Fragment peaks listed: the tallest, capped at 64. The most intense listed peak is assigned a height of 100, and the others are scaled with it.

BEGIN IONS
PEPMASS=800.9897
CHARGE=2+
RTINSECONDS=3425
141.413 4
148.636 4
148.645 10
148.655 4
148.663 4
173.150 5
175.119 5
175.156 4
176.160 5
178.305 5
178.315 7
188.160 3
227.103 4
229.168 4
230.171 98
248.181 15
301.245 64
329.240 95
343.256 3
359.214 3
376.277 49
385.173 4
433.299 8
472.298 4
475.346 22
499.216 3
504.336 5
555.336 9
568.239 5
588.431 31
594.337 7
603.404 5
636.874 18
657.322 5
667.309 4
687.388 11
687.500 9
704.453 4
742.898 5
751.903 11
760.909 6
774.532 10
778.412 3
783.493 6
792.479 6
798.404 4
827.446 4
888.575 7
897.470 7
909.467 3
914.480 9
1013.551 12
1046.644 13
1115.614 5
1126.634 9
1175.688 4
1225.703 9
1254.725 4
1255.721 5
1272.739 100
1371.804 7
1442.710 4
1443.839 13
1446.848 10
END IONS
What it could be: {"(tmt)-VPEGTNSVLVK(tmt)": "99%"}
Mods: a TMT 6/10/11-plex tag on the N-terminus and a TMT 6/10/11-plex tag on K11
Chemical formula: C66[13C]8H127N15[15N]2O21
Mass error: +2.9 ppm
Intensity explained: 72%
Cleavages seen: 9 of 10
Precursor neutral mass: 1599.965 Da
Identified fragments:
m/z 227.103: PE internal
m/z 230.171: cleaved tag
m/z 301.245: a1
m/z 329.240: b1
m/z 376.277: y1
m/z 385.173: PEGT internal
m/z 475.346: y2
m/z 499.216: PEGTN internal
m/z 555.336: b3
m/z 588.431: y3
m/z 636.874: y10(2+)
m/z 687.500: y4
m/z 774.532: y5
m/z 792.479: prec-NH3(2+)
m/z 827.446: b6
m/z 888.575: y6
m/z 914.480: b7
m/z 1013.551: b8
m/z 1046.644: y8
m/z 1126.634: b9
m/z 1175.688: y9
m/z 1225.703: b10
m/z 1254.725: y10-H2O
m/z 1255.721: y10-NH3
m/z 1272.739: y10

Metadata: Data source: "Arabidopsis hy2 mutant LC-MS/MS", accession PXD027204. Organism(s): Arabidopsis thaliana. Conditions of this sample: strain: Col-4; material: seedlings; genotype: wild type; medium: half-strength Murashige and Skoog, 1% sucrose, agar; fraction: 5. The digest was prepared with trypsin. The peptide ions were fragmented by HCD; the mass spectrometer was Orbitrap Fusion Lumos.